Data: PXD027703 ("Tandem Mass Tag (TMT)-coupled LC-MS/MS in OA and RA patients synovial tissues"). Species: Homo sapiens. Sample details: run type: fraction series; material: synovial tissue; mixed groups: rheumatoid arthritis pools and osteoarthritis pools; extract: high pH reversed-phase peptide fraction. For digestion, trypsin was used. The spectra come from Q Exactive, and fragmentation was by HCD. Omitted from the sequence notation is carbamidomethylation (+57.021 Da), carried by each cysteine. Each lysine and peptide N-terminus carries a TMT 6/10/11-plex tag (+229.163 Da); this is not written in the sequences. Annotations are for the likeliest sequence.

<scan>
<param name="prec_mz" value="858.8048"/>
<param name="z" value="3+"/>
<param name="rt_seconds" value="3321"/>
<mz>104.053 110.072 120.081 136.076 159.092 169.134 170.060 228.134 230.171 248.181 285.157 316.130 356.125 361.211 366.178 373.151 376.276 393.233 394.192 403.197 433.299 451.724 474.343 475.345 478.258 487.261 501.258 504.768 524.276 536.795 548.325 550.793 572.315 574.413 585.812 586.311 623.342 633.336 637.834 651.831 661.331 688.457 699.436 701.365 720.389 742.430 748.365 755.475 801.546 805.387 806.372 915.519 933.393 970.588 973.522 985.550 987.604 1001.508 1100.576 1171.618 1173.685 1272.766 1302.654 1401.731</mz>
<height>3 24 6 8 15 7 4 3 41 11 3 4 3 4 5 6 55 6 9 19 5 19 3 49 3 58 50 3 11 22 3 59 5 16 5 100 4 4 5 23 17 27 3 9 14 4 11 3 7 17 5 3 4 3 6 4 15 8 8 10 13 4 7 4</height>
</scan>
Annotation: y1 376.28, y2 475.35, y3 574.41, y4 688.46, y5 801.55, y7 987.60, y8 1173.69, b1 393.23, b2 524.28, b3 661.33, b4 748.37, b5 805.39, b5++ 403.20, b6++ 451.72, b7 1001.51, b7++ 501.26, b8 1100.58, b8++ 550.79, b9 1171.62, b9++ 586.31, b10 1302.65, b10++ 651.83, b11 1401.73, b11++ 701.37, b5-H2O++ 394.19, a3 633.34, int LN 228.13, int GLN 285.16, int WE 316.13, int WEG 373.15, imm(M) 104.05, imm(H) 110.07, imm(Y) 136.08, imm(W) 159.09, tag ion 230.17
Proposed sequence: YMHSGPVVAMVWEGLNVVK (prob. 99%)
Molecular formula: C113[13C]8H190N26[15N]2O29S2
Calculated monoisotopic mass: 2573.3904 Da
Intensity explained: 76%
Bonds covered: 17 of 18
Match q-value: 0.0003
Residues the ladder does not order: E13-G14